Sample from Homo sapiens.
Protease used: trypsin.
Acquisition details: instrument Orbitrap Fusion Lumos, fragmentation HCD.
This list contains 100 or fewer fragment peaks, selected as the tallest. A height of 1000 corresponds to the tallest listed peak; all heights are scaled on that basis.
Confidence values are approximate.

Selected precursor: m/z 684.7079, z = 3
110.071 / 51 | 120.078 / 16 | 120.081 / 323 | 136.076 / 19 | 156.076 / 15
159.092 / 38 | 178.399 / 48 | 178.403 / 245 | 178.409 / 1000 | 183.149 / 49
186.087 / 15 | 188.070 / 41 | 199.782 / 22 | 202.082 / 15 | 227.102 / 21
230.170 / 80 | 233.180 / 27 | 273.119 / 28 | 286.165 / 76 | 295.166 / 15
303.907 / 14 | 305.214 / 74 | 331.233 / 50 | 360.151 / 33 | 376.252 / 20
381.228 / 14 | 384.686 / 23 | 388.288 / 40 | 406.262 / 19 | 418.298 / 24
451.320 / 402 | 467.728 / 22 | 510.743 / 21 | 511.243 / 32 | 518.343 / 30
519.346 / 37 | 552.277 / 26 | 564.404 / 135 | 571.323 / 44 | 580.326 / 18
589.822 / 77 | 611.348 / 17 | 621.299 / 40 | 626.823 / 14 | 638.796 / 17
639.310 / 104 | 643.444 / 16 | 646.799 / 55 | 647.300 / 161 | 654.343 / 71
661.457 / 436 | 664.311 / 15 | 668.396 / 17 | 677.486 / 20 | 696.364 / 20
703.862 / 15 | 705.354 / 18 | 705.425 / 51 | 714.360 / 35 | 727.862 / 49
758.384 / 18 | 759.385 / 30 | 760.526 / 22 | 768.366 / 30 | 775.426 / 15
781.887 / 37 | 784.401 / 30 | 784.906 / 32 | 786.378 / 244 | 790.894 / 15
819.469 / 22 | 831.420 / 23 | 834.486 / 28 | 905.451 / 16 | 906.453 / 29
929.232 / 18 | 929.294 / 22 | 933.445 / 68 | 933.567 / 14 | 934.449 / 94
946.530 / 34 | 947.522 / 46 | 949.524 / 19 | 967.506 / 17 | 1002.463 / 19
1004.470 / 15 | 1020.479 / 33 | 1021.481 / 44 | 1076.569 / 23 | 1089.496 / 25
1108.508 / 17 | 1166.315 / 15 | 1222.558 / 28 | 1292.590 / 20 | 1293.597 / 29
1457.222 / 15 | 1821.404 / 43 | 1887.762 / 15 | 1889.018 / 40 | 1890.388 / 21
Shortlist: {"(+304.21)-SC(+57.02)SFFSSNAVPLK(+304.21)": "99%"}
Modified residues: a TMTpro tag on the N-terminus, carbamidomethylation on C2 and a TMTpro tag on K13; Monoisotopic mass: 2051.1007 Da; Precursor error: +0.6 ppm; Explained intensity: 38%; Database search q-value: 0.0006; Protein: Phosphatidylinositol 4-phosphate 3-kinase C2 domain-containing subunit alpha (PIK3C2A, O00443); Taxon: Homo sapiens
Identified fragments:
  451.320 y1
  564.404 y2
  661.457 y3
  331.233 y3 2+
  760.526 y4
  552.277 b2
  639.310 b3
  786.378 b4
  933.445 b5
  1020.479 b6
  1292.590 b9
  643.444 y3-H2O
  621.299 b3-H2O
  768.366 b4-H2O
  1002.463 b6-H2O
  1089.496 b7-H2O
  758.384 a4
  905.451 a5
  273.119 internal SNA
  360.151 internal SSNA
  120.081 imm F
  305.214 tag ion
  1293.597 b9 isotope